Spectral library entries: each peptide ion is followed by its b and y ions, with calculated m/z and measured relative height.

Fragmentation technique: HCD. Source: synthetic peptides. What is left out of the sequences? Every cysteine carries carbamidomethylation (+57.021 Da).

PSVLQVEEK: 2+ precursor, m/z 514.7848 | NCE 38
mass:147.113, intensity:668, assignment:y1
mass:185.092, intensity:1000, assignment:b2
mass:276.155, intensity:455, assignment:y2
mass:284.160, intensity:519, assignment:b3
mass:397.245, intensity:114, assignment:b4
mass:405.198, intensity:353, assignment:y3
mass:504.266, intensity:619, assignment:y4
mass:525.303, intensity:163, assignment:b5
mass:624.372, intensity:53, assignment:b6
mass:632.325, intensity:290, assignment:y5
mass:745.409, intensity:608, assignment:y6
mass:844.477, intensity:415, assignment:y7
mass:931.509, intensity:761, assignment:y8

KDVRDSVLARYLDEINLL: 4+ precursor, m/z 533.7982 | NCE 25
mass:132.102, intensity:320, assignment:y1
mass:245.186, intensity:187, assignment:y2
mass:359.229, intensity:13, assignment:y3
mass:511.279, intensity:45, assignment:b13^3+
mass:554.293, intensity:383, assignment:b14^3+
mass:591.988, intensity:179, assignment:b15^3+
mass:630.002, intensity:1000, assignment:b16^3+
mass:667.697, intensity:122, assignment:b17^3+
mass:708.902, intensity:30, assignment:b12^2+
mass:766.415, intensity:41, assignment:b13^2+
mass:830.936, intensity:327, assignment:b14^2+
mass:887.478, intensity:311, assignment:b15^2+
mass:944.500, intensity:397, assignment:b16^2+

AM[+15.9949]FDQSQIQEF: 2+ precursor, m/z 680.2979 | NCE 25
mass:166.086, intensity:1000, assignment:y1
mass:219.080, intensity:356, assignment:b2
mass:295.129, intensity:418, assignment:y2
mass:366.148, intensity:125, assignment:b3
mass:423.187, intensity:490, assignment:y3
mass:481.175, intensity:207, assignment:b4
mass:536.271, intensity:161, assignment:y4
mass:609.234, intensity:517, assignment:b5
mass:664.330, intensity:62, assignment:y5
mass:696.266, intensity:246, assignment:b6
mass:751.362, intensity:80, assignment:y6
mass:824.324, intensity:805, assignment:b7
mass:879.421, intensity:40, assignment:y7
mass:937.408, intensity:652, assignment:b8
mass:1065.467, intensity:329, assignment:b9
mass:1194.510, intensity:165, assignment:b10

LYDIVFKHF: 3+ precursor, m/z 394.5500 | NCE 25
mass:166.086, intensity:85, assignment:y1
mass:277.155, intensity:32, assignment:b2
mass:289.658, intensity:16, assignment:y4^2+
mass:303.145, intensity:276, assignment:y2
mass:339.192, intensity:46, assignment:y5^2+
mass:392.182, intensity:212, assignment:b3
mass:395.734, intensity:215, assignment:y6^2+
mass:431.240, intensity:90, assignment:y3
mass:453.248, intensity:340, assignment:y7^2+
mass:505.266, intensity:21, assignment:b4
mass:534.779, intensity:1000, assignment:y8^2+
mass:578.309, intensity:332, assignment:y4
mass:677.377, intensity:406, assignment:y5
mass:790.461, intensity:165, assignment:y6
mass:905.488, intensity:124, assignment:y7

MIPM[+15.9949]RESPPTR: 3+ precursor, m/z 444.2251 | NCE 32
mass:175.119, intensity:173, assignment:y1
mass:235.640, intensity:32, assignment:y4^2+
mass:245.132, intensity:100, assignment:b2
mass:276.167, intensity:14, assignment:y2
mass:373.219, intensity:99, assignment:y3
mass:421.728, intensity:53, assignment:y7^2+
mass:470.272, intensity:110, assignment:y4
mass:495.245, intensity:65, assignment:y8^2+
mass:543.772, intensity:1000, assignment:y9^2+
mass:557.304, intensity:66, assignment:y5
mass:600.314, intensity:22, assignment:y10^2+
mass:686.347, intensity:45, assignment:y6

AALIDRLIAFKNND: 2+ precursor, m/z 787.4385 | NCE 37
mass:134.045, intensity:40, assignment:y1
mass:143.081, intensity:218, assignment:b2
mass:248.088, intensity:211, assignment:y2
mass:256.166, intensity:464, assignment:b3
mass:362.131, intensity:193, assignment:y3
mass:369.250, intensity:114, assignment:b4
mass:377.235, intensity:33, assignment:b7^2+
mass:433.777, intensity:18, assignment:b8^2+
mass:484.277, intensity:39, assignment:b5
mass:490.226, intensity:357, assignment:y4
mass:545.804, intensity:17, assignment:y9^2+
mass:606.877, intensity:55, assignment:b11^2+
mass:637.294, intensity:95, assignment:y5
mass:640.378, intensity:515, assignment:b6
mass:659.859, intensity:13, assignment:y11^2+
mass:663.898, intensity:284, assignment:b12^2+
mass:716.401, intensity:37, assignment:y12^2+
mass:720.920, intensity:43, assignment:b13^2+
mass:753.462, intensity:419, assignment:b7
mass:866.546, intensity:621, assignment:b8
mass:937.583, intensity:1000, assignment:b9
mass:1084.651, intensity:659, assignment:b10
mass:1090.600, intensity:62, assignment:y9
mass:1205.627, intensity:74, assignment:y10
mass:1212.746, intensity:533, assignment:b11
mass:1318.711, intensity:71, assignment:y11
mass:1326.789, intensity:48, assignment:b12
mass:1431.795, intensity:28, assignment:y12

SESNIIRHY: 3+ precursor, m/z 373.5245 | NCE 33
mass:182.081, intensity:451, assignment:y1
mass:217.082, intensity:218, assignment:b2
mass:294.666, intensity:44, assignment:y4^2+
mass:319.140, intensity:396, assignment:y2
mass:351.208, intensity:65, assignment:y5^2+
mass:408.230, intensity:69, assignment:y6^2+
mass:451.746, intensity:94, assignment:y7^2+
mass:475.241, intensity:450, assignment:y3
mass:588.325, intensity:1000, assignment:y4
mass:701.409, intensity:490, assignment:y5
mass:815.452, intensity:97, assignment:y6

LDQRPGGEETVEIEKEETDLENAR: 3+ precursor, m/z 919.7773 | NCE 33
mass:175.119, intensity:253, assignment:y1
mass:229.118, intensity:150, assignment:b2
mass:245.124, intensity:64, assignment:y4^2+
mass:246.156, intensity:90, assignment:y2
mass:360.199, intensity:171, assignment:y3
mass:489.242, intensity:93, assignment:y4
mass:513.278, intensity:155, assignment:b4
mass:542.257, intensity:352, assignment:b10^2+
mass:591.791, intensity:112, assignment:b11^2+
mass:602.326, intensity:642, assignment:y5
mass:602.794, intensity:348, assignment:y10^2+
mass:656.312, intensity:291, assignment:b12^2+
mass:712.854, intensity:77, assignment:b13^2+
mass:717.353, intensity:169, assignment:y6
mass:723.857, intensity:86, assignment:y12^2+
mass:724.374, intensity:108, assignment:b7
mass:818.400, intensity:375, assignment:y7
mass:853.416, intensity:143, assignment:b8
mass:905.945, intensity:181, assignment:b16^2+
mass:947.443, intensity:793, assignment:y8
mass:970.466, intensity:108, assignment:b17^2+
mass:982.459, intensity:214, assignment:b9
mass:1076.485, intensity:1000, assignment:y9
mass:1078.503, intensity:171, assignment:b19^2+
mass:1083.506, intensity:441, assignment:b10
mass:1123.027, intensity:122, assignment:y20^2+
mass:1182.575, intensity:158, assignment:b11
mass:1204.580, intensity:469, assignment:y10
mass:1311.618, intensity:745, assignment:b12
mass:1333.623, intensity:346, assignment:y11
mass:1424.702, intensity:171, assignment:b13
mass:1446.707, intensity:108, assignment:y12
mass:1553.744, intensity:181, assignment:b14
mass:1575.750, intensity:130, assignment:y13

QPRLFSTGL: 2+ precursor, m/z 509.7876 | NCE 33
mass:132.102, intensity:664, assignment:y1
mass:189.123, intensity:1000, assignment:y2
mass:290.171, intensity:145, assignment:y3
mass:377.203, intensity:25, assignment:y4
mass:382.220, intensity:32, assignment:b3
mass:444.240, intensity:427, assignment:b8^2+
mass:495.304, intensity:41, assignment:b4
mass:637.356, intensity:12, assignment:y6
mass:642.372, intensity:129, assignment:b5
mass:729.404, intensity:193, assignment:b6
mass:793.457, intensity:75, assignment:y7
mass:830.452, intensity:225, assignment:b7
mass:887.473, intensity:355, assignment:b8
mass:890.509, intensity:108, assignment:y8

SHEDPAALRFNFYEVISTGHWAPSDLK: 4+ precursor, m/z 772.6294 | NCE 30
mass:147.113, intensity:431, assignment:y1
mass:225.098, intensity:1000, assignment:b2
mass:260.197, intensity:953, assignment:y2
mass:354.141, intensity:350, assignment:b3
mass:469.168, intensity:399, assignment:b4
mass:477.246, intensity:79, assignment:y8^2+
mass:559.309, intensity:374, assignment:y5
mass:630.346, intensity:245, assignment:y6
mass:656.338, intensity:103, assignment:y12^2+
mass:693.333, intensity:256, assignment:b12^2+
mass:693.337, intensity:256, assignment:b18^3+
mass:816.425, intensity:265, assignment:y7
mass:839.386, intensity:529, assignment:b14^2+
mass:841.432, intensity:98, assignment:y22^3+
mass:843.736, intensity:98, assignment:b22^3+
mass:873.783, intensity:374, assignment:y23^3+
mass:888.921, intensity:312, assignment:b15^2+
mass:943.440, intensity:266, assignment:b25^3+
mass:945.463, intensity:256, assignment:b16^2+
mass:955.140, intensity:330, assignment:y25^3+
mass:1010.505, intensity:248, assignment:y9
mass:1198.585, intensity:155, assignment:y11

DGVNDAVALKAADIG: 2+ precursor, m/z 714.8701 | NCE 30
mass:173.056, intensity:123, assignment:b2
mass:189.123, intensity:425, assignment:y2
mass:272.124, intensity:410, assignment:b3
mass:304.150, intensity:49, assignment:y3
mass:386.167, intensity:241, assignment:b4
mass:501.194, intensity:273, assignment:b5
mass:527.780, intensity:82, assignment:b11^2+
mass:572.231, intensity:387, assignment:b6
mass:574.320, intensity:754, assignment:y6
mass:620.812, intensity:226, assignment:b13^2+
mass:671.299, intensity:258, assignment:b7
mass:687.404, intensity:405, assignment:y7
mass:742.337, intensity:268, assignment:b8
mass:758.441, intensity:1000, assignment:y8
mass:857.509, intensity:590, assignment:y9
mass:928.546, intensity:293, assignment:y10
mass:1043.573, intensity:223, assignment:y11
mass:1054.553, intensity:106, assignment:b11
mass:1125.590, intensity:156, assignment:b12
mass:1157.616, intensity:300, assignment:y12
mass:1240.617, intensity:581, assignment:b13

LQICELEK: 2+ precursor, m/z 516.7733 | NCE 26
mass:147.113, intensity:47, assignment:y1
mass:242.150, intensity:525, assignment:b2
mass:276.155, intensity:33, assignment:y2
mass:339.660, intensity:16, assignment:y5^2+
mass:355.234, intensity:36, assignment:b3
mass:389.239, intensity:29, assignment:y3
mass:396.202, intensity:19, assignment:y6^2+
mass:460.231, intensity:69, assignment:y7^2+
mass:515.265, intensity:3, assignment:b4
mass:518.282, intensity:39, assignment:y4
mass:644.307, intensity:10, assignment:b5
mass:678.313, intensity:271, assignment:y5
mass:757.391, intensity:5, assignment:b6
mass:791.397, intensity:1000, assignment:y6
mass:886.434, intensity:8, assignment:b7
mass:919.455, intensity:108, assignment:y7

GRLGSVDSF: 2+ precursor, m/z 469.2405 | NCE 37
mass:166.086, intensity:784, assignment:y1
mass:214.130, intensity:69, assignment:b2
mass:253.118, intensity:286, assignment:y2
mass:327.214, intensity:22, assignment:b3
mass:384.235, intensity:52, assignment:b4
mass:471.267, intensity:248, assignment:b5
mass:570.336, intensity:175, assignment:b6
mass:685.363, intensity:1000, assignment:b7
mass:772.395, intensity:117, assignment:b8